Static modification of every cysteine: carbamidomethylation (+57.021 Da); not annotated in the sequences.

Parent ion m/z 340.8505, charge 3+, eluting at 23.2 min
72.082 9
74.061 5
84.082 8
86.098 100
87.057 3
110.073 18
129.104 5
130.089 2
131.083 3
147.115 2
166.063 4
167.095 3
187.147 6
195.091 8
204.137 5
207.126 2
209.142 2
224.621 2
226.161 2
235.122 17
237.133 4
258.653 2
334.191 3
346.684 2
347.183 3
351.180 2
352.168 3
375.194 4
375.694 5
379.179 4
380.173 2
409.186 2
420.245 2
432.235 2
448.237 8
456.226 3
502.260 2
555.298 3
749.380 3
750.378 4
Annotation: y1 = 147.12, y1^2 = 74.06, y2 = 204.14, y4 = 456.23, y5 = 555.30, y6^2 = 346.68, y7 = 749.38, y7^2 = 375.19, y1-18 = 129.10, y1-17 = 130.09, b5-18 = 448.24, b5-18^2 = 224.62, a2 = 131.08, internal GH-28 = 167.10, internal GH = 195.09, internal HVD = 352.17, internal GHVD = 409.19, V immonium = 72.08, K-17 immonium = 84.08, L/I immonium = 86.10, H immonium = 110.07
Candidate peptides:
#1 GTIGHVDHGK (near certain, 99%)
Mods: none; Elemental formula: C43H69N15O14; Calculated monoisotopic mass: 1019.5148 Da; Intensity explained: 74%; Protein match: Elongation factor Tu, mitochondrial (TUFM, P49411); Location: 64-73; Species: Homo sapiens; Precursor neutral mass: 1019.530 Da

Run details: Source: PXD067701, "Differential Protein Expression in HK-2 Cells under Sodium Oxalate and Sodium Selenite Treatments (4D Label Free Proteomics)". Species: Homo sapiens. Sample details: strain: HK-2; material: cells; treatment: sodium oxalate. Protein digestion was performed with trypsin. Instrument: Q Exactive, HCD.